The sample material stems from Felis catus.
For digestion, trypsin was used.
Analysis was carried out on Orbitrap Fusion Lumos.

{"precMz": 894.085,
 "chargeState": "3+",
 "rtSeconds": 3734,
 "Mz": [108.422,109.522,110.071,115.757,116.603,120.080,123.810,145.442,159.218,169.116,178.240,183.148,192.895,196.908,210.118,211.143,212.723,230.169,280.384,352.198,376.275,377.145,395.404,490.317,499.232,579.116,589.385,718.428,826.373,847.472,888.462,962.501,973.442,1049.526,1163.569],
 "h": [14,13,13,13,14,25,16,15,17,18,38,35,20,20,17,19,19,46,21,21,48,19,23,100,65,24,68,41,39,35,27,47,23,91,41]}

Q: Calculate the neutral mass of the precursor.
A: The neutral mass is 2679.233 Da, from (m/z − 1.00728) × 3.

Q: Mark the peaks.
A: 376.275 (y1), 490.317 (y2), 589.385 (y3), 718.428 (y4), 847.472 (y5), 962.501 (y6), 1049.526 (y7), 1163.569 (y8), 352.198 (b3), 499.232 (b4), 826.373 (b7), 973.442 (b8), 183.148 (internal-PL-CO), 211.143 (internal-PL), 110.071 (H immonium), 120.080 (F immonium), 230.169 (tag ion)

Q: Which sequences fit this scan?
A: THIM[Oxidation]PTEFSSC[Carbamidomethyl]PLNSDEEVNK[TMT6plex]
Reliability: 0.99